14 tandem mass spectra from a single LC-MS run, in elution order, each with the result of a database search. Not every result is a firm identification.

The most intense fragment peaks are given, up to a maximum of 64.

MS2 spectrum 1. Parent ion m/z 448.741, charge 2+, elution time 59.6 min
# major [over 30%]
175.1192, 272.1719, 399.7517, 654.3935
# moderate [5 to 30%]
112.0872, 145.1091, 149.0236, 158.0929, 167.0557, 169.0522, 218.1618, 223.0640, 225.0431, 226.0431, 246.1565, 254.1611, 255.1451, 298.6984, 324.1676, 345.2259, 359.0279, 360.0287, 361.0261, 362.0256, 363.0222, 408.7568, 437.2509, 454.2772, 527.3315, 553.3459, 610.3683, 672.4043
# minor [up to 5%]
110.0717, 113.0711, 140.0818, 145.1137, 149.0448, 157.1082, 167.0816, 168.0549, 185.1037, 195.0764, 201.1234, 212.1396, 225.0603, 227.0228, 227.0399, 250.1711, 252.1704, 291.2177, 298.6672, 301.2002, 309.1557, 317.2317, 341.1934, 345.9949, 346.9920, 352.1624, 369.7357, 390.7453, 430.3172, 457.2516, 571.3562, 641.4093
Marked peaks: no assignments
Match: no reliable match
Observed mass: 895.467 Da

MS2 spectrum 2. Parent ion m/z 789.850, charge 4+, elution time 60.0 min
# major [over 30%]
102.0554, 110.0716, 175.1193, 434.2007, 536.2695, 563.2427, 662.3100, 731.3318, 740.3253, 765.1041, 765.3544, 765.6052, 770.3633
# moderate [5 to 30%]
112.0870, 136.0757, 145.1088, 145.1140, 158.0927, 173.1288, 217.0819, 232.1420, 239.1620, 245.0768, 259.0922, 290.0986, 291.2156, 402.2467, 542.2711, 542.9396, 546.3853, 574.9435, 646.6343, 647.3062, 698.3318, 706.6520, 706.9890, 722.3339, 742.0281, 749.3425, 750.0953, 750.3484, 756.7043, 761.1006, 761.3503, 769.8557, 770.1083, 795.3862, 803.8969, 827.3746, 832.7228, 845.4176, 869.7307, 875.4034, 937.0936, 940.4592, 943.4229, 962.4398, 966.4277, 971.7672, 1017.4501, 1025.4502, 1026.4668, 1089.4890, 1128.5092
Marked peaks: no assignments
Match: unassigned
Observed mass: 3155.371 Da

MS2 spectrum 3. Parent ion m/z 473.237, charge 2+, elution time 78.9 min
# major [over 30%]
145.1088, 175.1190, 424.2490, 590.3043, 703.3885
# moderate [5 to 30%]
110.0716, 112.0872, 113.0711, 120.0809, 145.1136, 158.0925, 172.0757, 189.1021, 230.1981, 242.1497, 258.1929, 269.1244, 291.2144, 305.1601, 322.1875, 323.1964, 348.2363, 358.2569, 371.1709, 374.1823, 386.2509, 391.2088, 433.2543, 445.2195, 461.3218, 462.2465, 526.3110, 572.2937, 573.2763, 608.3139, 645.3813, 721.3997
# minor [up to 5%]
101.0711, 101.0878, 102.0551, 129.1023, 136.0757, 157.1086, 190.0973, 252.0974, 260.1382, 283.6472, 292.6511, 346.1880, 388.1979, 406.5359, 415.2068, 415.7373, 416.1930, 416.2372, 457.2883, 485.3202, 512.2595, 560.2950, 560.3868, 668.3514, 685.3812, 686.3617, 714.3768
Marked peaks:
mz,ion
424.2490,parent-H3PO4^2+
145.1088,cleaved tag
175.1190,y1
158.0925,y1-NH3
322.1875,y2
462.2465,y4-H3PO4
386.2509,b3
112.0872,Imm-R-NH3
120.0809,Imm-F
358.2569,a3
391.2088,y3-H3PO4
526.3110,b5-H3PO4
305.1601,y2-NH3
242.1497,internal-GLA
457.2883,b4
157.1086,y1-H2O
Match: [iTRAQ4plex]-AGLAS[Phospho]FR - 0.65; alternatively other - 0.35
Observed mass: 944.459 Da

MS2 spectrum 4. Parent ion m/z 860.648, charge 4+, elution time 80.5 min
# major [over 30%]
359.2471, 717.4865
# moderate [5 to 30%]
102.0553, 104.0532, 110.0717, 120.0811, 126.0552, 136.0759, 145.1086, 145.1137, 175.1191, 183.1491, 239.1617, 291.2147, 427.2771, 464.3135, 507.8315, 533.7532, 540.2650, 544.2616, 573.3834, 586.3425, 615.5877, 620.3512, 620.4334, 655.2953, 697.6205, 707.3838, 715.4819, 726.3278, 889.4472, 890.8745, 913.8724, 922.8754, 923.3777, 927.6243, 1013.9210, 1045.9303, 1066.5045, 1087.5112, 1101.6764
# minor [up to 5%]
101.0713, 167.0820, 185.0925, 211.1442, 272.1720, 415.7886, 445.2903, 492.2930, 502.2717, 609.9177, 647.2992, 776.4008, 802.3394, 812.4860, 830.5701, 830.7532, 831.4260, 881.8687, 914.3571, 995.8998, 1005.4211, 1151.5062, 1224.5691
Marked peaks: no assignments
Match: unknown
Observed mass: 3438.563 Da

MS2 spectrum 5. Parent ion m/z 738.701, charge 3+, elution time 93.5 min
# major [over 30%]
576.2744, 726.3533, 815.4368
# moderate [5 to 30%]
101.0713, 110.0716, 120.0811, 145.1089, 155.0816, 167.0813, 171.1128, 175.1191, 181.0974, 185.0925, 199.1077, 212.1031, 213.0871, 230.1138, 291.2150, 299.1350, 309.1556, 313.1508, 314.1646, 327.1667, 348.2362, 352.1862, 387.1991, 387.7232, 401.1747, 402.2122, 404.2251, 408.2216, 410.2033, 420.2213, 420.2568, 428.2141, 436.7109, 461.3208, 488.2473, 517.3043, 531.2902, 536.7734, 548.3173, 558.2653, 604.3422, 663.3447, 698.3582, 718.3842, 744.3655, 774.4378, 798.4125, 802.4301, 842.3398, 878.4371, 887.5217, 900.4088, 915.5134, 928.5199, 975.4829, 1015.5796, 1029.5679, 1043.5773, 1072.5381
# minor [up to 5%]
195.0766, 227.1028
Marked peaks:
mz,ion
410.2033,internal-QPPS
536.7734,y8^2+
101.0713,Imm-Q
291.2150,y1
401.1747,b5^2+
975.4829,y7
1072.5381,y8
531.2902,y3-NH3
488.2473,y7^2+
145.1089,cleaved tag
548.3173,y3
878.4371,y6
802.4301,b6-H3PO4
352.1862,b5-H3PO4^2+
900.4088,b6
698.3582,y11-NH3^2+
1043.5773,b8-H3PO4
299.1350,b3-H2O^2+
120.0811,Imm-F
517.3043,b3-H3PO4
420.2568,y2
313.1508,internal-PSQ
915.5134,b7-H3PO4
387.1991,y5-H2O^2+
663.3447,y4
Match: [iTRAQ4plex]-RFS[Phospho]EGVLQPPSQDQEK[iTRAQ4plex] with an M+1 precursor - 0.90
Backbone bonds with an ion: 9 of 15
Observed mass: 2213.081 Da (M+1 peak)

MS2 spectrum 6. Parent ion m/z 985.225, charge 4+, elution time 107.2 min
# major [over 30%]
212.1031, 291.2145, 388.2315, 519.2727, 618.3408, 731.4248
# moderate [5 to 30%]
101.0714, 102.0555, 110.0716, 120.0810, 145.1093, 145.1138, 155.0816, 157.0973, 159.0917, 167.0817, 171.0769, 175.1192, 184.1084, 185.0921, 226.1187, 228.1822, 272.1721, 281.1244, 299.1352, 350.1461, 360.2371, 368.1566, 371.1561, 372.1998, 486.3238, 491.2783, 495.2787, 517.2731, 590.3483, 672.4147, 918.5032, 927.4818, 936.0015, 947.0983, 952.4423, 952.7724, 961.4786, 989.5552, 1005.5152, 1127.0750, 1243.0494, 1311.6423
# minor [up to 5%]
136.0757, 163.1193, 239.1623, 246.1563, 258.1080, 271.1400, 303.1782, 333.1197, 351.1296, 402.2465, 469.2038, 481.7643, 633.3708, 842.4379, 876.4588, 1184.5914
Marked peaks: no assignments
Match: none found
Observed mass: 3936.871 Da

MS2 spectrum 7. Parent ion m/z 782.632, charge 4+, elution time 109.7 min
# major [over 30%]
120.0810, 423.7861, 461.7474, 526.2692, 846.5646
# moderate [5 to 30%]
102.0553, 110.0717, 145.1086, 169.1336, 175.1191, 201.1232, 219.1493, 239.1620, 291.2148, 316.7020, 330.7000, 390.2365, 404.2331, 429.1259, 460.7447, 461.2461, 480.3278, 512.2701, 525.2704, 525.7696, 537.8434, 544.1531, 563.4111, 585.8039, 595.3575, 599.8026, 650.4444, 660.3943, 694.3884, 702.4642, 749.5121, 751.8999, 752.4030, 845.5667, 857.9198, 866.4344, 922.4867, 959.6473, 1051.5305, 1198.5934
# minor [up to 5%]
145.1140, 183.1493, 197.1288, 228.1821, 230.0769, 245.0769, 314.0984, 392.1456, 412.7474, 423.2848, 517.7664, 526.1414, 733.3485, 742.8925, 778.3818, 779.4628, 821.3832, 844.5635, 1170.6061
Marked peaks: no assignments
Match: no peptide assigned
Observed mass: 3126.499 Da

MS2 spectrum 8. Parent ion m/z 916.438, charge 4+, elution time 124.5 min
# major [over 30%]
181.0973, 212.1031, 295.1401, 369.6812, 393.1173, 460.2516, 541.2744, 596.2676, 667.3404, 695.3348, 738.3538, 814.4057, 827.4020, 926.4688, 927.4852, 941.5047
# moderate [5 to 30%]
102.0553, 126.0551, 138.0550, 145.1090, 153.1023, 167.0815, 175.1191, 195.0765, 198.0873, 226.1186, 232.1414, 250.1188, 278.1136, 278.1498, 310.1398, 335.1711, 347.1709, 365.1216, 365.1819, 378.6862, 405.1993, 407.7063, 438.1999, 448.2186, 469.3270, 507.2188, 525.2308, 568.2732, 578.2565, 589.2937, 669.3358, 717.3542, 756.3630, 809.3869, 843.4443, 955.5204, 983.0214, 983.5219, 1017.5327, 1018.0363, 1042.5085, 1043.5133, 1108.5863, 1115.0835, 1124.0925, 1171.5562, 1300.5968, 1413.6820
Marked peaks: no assignments
Match: no peptide assigned
Observed mass: 3661.723 Da

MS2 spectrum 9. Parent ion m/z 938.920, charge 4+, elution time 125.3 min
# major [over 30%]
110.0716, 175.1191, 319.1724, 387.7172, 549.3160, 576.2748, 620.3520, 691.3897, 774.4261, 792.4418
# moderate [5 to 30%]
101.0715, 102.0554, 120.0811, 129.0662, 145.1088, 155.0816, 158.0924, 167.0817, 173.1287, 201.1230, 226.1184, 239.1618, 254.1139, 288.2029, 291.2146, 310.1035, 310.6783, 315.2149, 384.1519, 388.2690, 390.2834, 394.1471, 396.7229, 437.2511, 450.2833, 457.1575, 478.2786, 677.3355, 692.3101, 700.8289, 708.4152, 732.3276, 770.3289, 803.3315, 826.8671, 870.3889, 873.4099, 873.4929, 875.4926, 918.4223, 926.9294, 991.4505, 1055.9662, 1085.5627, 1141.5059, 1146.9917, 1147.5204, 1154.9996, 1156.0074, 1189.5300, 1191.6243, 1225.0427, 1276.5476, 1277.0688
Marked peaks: no assignments
Match: no reliable match
Observed mass: 3751.651 Da

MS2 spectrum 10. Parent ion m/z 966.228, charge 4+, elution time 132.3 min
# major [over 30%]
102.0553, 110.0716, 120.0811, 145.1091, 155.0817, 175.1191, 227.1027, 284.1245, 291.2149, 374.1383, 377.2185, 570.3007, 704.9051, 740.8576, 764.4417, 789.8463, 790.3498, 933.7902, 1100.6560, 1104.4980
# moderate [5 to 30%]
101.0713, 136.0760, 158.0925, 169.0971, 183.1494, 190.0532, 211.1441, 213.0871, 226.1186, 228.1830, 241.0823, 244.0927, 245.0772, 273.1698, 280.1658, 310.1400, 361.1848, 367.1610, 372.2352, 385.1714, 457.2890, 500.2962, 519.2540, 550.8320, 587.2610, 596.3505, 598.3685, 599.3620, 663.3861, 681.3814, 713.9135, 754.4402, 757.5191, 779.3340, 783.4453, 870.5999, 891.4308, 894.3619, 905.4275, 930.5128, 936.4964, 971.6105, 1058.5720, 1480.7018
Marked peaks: no assignments
Match: no confident match
Observed mass: 3860.883 Da

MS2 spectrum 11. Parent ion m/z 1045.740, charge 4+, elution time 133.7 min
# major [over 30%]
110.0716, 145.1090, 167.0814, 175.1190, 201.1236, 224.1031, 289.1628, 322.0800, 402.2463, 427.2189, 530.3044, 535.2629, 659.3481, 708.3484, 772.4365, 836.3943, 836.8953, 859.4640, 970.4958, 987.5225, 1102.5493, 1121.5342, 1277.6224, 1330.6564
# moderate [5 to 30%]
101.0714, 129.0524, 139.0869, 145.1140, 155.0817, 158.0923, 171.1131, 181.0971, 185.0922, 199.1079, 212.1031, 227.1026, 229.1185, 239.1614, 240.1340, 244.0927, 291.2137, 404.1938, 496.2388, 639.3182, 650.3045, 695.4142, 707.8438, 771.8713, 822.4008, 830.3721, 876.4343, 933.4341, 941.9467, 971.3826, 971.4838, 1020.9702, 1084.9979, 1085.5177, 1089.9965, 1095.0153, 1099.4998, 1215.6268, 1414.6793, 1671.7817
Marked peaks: no assignments
Match: none found
Observed mass: 4178.931 Da

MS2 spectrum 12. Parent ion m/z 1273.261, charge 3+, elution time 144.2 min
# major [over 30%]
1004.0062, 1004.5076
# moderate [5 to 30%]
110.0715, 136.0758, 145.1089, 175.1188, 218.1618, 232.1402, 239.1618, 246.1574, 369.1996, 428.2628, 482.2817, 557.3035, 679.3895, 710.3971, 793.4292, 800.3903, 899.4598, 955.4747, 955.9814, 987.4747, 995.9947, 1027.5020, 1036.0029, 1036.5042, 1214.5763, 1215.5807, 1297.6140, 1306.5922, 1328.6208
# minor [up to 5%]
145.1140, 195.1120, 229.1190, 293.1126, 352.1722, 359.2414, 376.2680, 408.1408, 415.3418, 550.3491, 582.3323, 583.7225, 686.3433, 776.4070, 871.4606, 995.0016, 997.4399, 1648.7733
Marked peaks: no assignments
Match: no confident match
Observed mass: 3816.761 Da

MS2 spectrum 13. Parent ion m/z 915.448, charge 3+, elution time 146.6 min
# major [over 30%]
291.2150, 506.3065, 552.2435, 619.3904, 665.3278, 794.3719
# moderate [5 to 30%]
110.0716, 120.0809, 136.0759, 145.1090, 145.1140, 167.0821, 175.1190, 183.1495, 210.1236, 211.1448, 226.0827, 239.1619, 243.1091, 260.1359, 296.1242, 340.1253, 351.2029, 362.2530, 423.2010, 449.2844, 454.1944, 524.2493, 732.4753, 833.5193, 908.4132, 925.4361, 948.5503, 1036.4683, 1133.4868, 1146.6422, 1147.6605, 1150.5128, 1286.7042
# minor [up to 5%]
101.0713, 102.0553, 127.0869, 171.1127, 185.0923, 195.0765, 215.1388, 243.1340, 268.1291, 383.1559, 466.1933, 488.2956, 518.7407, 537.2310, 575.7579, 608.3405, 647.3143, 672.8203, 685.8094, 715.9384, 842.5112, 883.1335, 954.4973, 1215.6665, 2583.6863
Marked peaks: no assignments
Match: no reliable match
Observed mass: 2743.322 Da

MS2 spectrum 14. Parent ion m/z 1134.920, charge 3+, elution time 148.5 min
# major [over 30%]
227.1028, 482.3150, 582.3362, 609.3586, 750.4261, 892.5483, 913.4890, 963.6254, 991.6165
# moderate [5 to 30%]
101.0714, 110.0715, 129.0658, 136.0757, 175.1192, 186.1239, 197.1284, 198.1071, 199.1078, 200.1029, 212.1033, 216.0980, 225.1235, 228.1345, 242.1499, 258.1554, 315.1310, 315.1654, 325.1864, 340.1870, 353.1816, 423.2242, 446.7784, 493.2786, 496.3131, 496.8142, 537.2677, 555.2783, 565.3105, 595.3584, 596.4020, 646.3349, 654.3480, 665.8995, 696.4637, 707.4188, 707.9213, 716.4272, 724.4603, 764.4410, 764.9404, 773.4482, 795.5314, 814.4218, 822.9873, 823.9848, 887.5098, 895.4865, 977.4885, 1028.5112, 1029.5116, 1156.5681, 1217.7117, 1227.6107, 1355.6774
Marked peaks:
mz,ion
750.4261,y7-CH4SO
991.6165,b9-H3PO4
913.4890,y8-CH4SO
892.5483,b8-H3PO4
582.3362,y5-CH4SO
609.3586,b11-H3PO4^2+
773.4482,b14-H3PO4^2+
814.4218,y7
646.3349,y5
175.1192,y1
340.1870,internal-PEL
555.2783,internal-PELTN
1029.5116,y9-CH4SO isotope
496.8142,b9-H3PO4^2+ isotope
496.3131,b9-H3PO4^2+
1028.5112,y9-CH4SO
1217.7117,b11-H3PO4
1227.6107,y11-CH4SO
724.4603,b6
446.7784,b8-H3PO4^2+
977.4885,y8
101.0714,Imm-Q
696.4637,a6
596.4020,b4
665.8995,b12-H3PO4^2+
315.1654,internal-TNV
315.1310,internal-AQD
136.0757,Imm-Y
325.1864,internal-PNI
228.1345,internal-VGA
1355.6774,y12-CH4SO
493.2786,internal-PAPNI
716.4272,b13-H3PO4^2+
654.3480,internal-PELTNV
822.9873,b15-H3PO4^2+
258.1554,y2-CH4SO
Match: [iTRAQ4plex]-RPVVGAVS[Phospho]VPELTNVQLQAQDYPAPNIM[Oxidation]R - 0.90
Backbone bonds with an ion: 6 of 28
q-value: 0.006
From protein: Tyrosine-protein phosphatase non-receptor type 21 (Ptpn21, Q62136)
Observed mass: 3401.738 Da

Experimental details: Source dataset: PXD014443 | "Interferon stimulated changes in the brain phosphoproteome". Sample organism: Mus musculus. Experimental condition: material: primary astrocytes; extract: singly phosphorylated peptides; fraction: 2. Digestion: trypsin. Instrument used: Q Exactive.